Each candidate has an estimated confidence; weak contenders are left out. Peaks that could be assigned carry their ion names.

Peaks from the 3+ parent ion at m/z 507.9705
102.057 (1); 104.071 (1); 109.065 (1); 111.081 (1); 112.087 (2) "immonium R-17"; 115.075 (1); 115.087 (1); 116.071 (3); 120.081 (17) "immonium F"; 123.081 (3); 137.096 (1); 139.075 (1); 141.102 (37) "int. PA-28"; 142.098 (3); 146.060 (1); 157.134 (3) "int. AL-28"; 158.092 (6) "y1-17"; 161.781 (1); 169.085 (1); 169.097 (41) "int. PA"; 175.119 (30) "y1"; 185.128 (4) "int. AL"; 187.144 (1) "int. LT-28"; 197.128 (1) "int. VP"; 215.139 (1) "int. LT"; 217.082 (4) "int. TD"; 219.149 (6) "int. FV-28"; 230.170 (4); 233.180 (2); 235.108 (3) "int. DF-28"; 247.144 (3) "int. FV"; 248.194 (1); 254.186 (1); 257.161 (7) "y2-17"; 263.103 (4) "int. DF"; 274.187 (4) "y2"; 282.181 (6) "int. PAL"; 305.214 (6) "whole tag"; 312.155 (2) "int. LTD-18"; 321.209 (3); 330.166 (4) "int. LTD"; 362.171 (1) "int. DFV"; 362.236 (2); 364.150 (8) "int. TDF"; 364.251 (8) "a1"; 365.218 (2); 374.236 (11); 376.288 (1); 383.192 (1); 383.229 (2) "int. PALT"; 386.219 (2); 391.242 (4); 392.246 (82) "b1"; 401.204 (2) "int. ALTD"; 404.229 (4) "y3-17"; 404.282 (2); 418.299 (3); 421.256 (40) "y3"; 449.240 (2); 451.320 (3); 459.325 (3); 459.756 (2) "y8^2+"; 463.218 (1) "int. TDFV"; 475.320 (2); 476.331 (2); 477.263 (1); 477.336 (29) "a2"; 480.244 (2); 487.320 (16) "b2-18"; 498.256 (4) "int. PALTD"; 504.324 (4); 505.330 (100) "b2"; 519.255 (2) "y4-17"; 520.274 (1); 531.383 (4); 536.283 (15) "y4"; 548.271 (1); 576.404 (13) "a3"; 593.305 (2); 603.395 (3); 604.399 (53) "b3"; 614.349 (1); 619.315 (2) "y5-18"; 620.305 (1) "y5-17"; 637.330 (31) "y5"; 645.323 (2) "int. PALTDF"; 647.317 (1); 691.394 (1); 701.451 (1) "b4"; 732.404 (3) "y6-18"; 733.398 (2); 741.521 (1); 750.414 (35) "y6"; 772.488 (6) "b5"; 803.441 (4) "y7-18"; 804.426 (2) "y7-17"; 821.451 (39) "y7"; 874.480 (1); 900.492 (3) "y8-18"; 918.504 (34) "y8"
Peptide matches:
1) (+304.21)-SLVPALTDFVR [0.99]
PTMs: a TMTpro tag on the N-terminus
Matched intensity: 88%
Bond coverage: 10 of 10
Protein match: Protein CutA (CUTA, O60888)
Neutral mass: 1520.890 Da
Order not shown by the fragments: none

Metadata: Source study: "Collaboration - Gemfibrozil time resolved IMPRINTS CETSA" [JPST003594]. The sample comes from Homo sapiens. The sample: strain: PC3; fraction: 17. Digest: trypsin. Tandem mass spectra were obtained on Q Exactive by means of HCD fragmentation.